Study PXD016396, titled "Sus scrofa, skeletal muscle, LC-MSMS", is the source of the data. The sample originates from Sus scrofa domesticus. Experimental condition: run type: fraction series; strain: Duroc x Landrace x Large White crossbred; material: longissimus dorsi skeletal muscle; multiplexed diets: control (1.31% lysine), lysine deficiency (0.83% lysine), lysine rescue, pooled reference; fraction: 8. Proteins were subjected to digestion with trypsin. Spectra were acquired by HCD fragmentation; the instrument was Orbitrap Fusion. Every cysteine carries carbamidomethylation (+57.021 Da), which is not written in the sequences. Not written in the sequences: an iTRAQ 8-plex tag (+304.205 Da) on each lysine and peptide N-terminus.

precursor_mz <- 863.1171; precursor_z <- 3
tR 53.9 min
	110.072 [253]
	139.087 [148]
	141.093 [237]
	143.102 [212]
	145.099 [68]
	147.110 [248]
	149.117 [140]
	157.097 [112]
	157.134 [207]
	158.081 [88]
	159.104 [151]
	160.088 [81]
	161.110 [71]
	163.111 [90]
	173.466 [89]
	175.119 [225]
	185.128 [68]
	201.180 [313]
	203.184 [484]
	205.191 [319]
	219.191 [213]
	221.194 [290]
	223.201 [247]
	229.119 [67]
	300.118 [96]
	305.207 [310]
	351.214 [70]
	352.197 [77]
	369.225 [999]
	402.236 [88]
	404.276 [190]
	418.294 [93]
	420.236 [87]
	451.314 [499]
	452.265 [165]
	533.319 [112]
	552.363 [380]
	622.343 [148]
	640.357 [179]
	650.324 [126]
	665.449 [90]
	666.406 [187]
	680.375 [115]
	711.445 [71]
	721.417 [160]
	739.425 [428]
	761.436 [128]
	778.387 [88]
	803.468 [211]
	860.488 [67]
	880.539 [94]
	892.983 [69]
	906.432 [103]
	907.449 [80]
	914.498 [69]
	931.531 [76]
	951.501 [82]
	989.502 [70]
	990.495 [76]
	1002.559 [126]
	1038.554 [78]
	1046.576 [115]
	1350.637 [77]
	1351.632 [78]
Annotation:
imm H	110.072
PDS internal	300.118
y4++	402.236
y1	451.314
y2	552.363
b3-H2O	622.343
b3	640.357
y3	666.406
b4-H2O	721.417
b4	739.425
y4	803.468
y5-NH3	914.498
b6	951.501
y6	1002.559
Peptide: FTSVPDSMGM(+15.99)VLAQHNTK (about even, 55%) or FTSVPDSM(+15.99)GMVLAQHNTK (about even, 45%)
Precursor neutral mass: 2586.329 Da